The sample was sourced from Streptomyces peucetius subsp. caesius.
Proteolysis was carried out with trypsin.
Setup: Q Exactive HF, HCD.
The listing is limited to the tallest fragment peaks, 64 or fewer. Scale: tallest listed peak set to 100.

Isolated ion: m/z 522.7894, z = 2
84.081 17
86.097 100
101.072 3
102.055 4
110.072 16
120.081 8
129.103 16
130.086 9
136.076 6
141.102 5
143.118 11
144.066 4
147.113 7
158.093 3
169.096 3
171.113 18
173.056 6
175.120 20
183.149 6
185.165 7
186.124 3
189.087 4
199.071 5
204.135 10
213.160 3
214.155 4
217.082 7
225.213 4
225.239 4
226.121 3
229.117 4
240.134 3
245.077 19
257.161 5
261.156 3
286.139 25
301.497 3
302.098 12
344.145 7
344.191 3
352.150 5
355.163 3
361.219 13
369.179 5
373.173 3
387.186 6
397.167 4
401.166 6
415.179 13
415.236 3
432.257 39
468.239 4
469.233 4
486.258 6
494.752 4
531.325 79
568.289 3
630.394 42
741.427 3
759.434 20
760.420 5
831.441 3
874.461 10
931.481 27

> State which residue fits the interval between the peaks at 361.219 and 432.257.
Difference 71.038, in line with alanine (A) (residue mass 71.037).

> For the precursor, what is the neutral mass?
Result 1043.564 Da; calc: (m/z − 1.00728) × 2.

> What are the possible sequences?
LGDEVVASVR, confident, 99%

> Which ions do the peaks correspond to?
86.097 = L/I immonium | 531.325 = y5 | 630.394 = y6 | 432.257 = y4 | 931.481 = y9 | 286.139 = b3 | 759.434 = y7 | 175.120 = y1 | 245.077 = int. DE | 171.113 = b2 | 361.219 = y3 | 415.179 = b4 | 302.098 = int. GDE | 143.118 = a2 | 874.461 = y8 | 217.082 = int. DE-CO | 344.145 = int. DEV | 173.056 = int. GD | 387.186 = a4 | 401.166 = int. GDEV | 257.161 = y2-NH3 | 229.117 = int. EV | 102.055 = E immonium | 397.167 = b4-H2O | 741.427 = y7-H2O | 158.093 = y1-NH3 | 344.191 = y3-NH3

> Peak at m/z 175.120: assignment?
m/z 175.120, ion y1, the last residue (R), charge 1+.